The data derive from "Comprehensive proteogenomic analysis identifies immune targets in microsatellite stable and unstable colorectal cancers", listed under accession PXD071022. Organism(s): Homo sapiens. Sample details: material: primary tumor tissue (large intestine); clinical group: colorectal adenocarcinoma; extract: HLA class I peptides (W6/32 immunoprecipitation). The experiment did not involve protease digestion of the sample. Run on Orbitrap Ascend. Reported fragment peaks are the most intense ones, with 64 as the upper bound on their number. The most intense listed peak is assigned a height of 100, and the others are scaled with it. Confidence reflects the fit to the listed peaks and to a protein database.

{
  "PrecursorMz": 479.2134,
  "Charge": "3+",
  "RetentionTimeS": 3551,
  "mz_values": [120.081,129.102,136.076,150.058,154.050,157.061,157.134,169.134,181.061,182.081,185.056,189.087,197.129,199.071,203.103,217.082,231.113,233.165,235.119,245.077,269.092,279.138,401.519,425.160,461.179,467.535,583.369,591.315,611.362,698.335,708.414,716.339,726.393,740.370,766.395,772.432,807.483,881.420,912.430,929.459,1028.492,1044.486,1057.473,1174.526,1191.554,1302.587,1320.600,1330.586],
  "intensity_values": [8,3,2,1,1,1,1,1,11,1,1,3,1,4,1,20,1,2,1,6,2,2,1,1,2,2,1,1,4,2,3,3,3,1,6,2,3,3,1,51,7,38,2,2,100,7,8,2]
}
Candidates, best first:
1. DEFDGRSFRSGY	high, 99%
Monoisotopic mass: 1434.6164 Da; Bond coverage: 6 of 11; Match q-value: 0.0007; Protein's organism: Homo sapiens; Order not shown by the fragments: G5-R6, S7-G11
Labelled peaks: 120.08 Imm-F; 136.08 Imm-Y; 182.08 y1; 217.08 a2; 245.08 b2; 716.34 y6; 912.43 y8-NH3; 929.46 y8; 1044.49 y9; 1174.53 y10-NH3; 1191.55 y10; 1302.59 y11-H2O; 1320.60 y11